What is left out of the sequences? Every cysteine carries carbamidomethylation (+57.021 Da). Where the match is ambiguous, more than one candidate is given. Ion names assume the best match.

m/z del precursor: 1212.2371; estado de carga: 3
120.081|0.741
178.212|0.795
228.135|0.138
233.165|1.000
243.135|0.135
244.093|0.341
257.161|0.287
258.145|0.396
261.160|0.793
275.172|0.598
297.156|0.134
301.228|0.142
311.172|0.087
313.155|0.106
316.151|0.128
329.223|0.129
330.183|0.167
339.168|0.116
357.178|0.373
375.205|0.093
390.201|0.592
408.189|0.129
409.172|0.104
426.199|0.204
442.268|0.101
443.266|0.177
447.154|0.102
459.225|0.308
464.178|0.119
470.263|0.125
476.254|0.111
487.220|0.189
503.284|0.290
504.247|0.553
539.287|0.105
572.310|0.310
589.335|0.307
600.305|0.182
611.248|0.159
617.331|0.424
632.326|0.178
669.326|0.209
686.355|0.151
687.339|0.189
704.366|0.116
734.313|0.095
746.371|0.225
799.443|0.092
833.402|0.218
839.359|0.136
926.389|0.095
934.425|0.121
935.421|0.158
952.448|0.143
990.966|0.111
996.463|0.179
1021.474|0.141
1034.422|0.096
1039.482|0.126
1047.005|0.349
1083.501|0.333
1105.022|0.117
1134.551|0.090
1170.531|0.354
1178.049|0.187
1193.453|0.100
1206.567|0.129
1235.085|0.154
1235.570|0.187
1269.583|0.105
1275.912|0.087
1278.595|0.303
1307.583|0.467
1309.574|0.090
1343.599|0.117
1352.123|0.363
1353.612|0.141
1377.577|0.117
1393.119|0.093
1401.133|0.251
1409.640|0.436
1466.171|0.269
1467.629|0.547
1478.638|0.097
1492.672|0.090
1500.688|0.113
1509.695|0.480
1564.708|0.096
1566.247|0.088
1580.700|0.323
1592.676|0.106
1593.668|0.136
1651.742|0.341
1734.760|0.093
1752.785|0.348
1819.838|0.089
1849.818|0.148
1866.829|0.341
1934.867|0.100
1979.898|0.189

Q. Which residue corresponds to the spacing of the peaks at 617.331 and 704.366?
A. The residue mass of serine (S) is 87.032, which matches the gap of 87.035.

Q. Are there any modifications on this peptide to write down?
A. None to report.

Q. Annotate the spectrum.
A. 120.081: Imm-F | 228.135: int NL | 233.165: a(2) | 243.135: int LE | 244.093: int EN | 257.161: y(2)-H2O | 258.145: y(2)-NH3 | 261.160: b(2) | 275.172: y(2) | 316.151: int SID | 339.168: int LEN-H2O | 357.178: int LEN | 390.201: b(3) | 442.268: int LLNT | 464.178: int DFSN | 470.263: int LENL | 476.254: a(4) | 487.220: b(4)-NH3 | 503.284: y(4) | 504.247: b(4) | 589.335: a(5) | 600.305: b(5)-NH3 | 617.331: b(5) | 632.326: y(5) | 686.355: b(6)-H2O | 687.339: b(6)-NH3 | 704.366: b(6) | 734.313: y(12)++ | 746.371: y(6) | 799.443: b(7)-H2O | 833.402: y(7) | 996.463: y(8) | 1047.005: y(18)++ | 1083.501: y(9) | 1170.531: y(10) | 1178.049: y(20)++ | 1206.567: p-NH3+++ | 1235.085: y(21)++ | 1235.570: y(21)++ isotope | 1269.583: y(22)-H2O++ | 1278.595: y(22)++ | 1307.583: y(11) | 1343.599: y(23)-NH3++ | 1352.123: y(23)++ | 1401.133: y(24)-NH3++ | 1409.640: y(24)++ | 1466.171: y(25)++ | 1467.629: y(12) | 1500.688: y(26)-H2O++ | 1509.695: y(26)++ | 1566.247: y(27)++ | 1580.700: y(13) | 1651.742: y(14) | 1734.760: y(15)-H2O | 1752.785: y(15) | 1849.818: y(16)-NH3 | 1866.829: y(16) | 1979.898: y(17)

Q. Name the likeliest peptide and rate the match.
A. FLENLSIDFSNFDLLNTALCHSSYSNELDQK 0.99

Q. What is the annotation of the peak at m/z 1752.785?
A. m/z 1752.785 is assigned as y(15), that is, the last 15 residues (TALCHSSYSNELDQK), charge 1+.

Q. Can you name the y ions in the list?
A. y2, y4, y5, y6, y7, y8, y9, y10, y11, y12, y13, y14, y15, y16, y17, y18, y20, y21, y22, y23, y24, y25, y26 and y27.